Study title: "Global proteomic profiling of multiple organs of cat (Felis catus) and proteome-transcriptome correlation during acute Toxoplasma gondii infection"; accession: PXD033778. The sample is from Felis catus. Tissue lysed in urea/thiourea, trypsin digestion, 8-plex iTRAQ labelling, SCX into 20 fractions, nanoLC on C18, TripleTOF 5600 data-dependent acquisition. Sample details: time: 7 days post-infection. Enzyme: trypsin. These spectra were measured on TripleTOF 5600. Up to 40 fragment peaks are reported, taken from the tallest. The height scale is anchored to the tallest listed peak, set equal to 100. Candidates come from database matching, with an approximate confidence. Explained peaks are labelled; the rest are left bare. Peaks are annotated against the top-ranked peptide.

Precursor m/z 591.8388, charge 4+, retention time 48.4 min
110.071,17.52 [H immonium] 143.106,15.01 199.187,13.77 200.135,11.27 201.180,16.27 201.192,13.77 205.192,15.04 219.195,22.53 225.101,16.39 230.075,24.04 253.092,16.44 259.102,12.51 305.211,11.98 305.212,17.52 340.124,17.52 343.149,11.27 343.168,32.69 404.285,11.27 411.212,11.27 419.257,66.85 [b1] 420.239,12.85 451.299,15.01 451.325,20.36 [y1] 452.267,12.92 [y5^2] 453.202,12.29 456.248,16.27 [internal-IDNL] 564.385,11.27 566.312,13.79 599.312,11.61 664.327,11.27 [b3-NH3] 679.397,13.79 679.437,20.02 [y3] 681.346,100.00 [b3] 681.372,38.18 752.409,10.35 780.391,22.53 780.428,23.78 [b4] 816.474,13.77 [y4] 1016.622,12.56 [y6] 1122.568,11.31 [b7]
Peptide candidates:
1. [+304.2054]-NFDVIDNLIISHDLK[+304.2054] (confident, 99%)
Molecular formula: C93[13C]14H174N26[15N]2O31 | Theoretical neutral mass: 2363.3310 Da | Error: -2.1 ppm | Intensity explained: 42% | Bond coverage: 9 of 14 | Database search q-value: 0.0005 | Protein: Sema domain-containing protein (PLXNC1, A0ABI7ZQ33) | Position in protein: 786-800 | Organism: Felis catus | Precursor neutral mass: 2363.326 Da | Residues the ladder does not order: F2-D3, I5-N7, D13-L14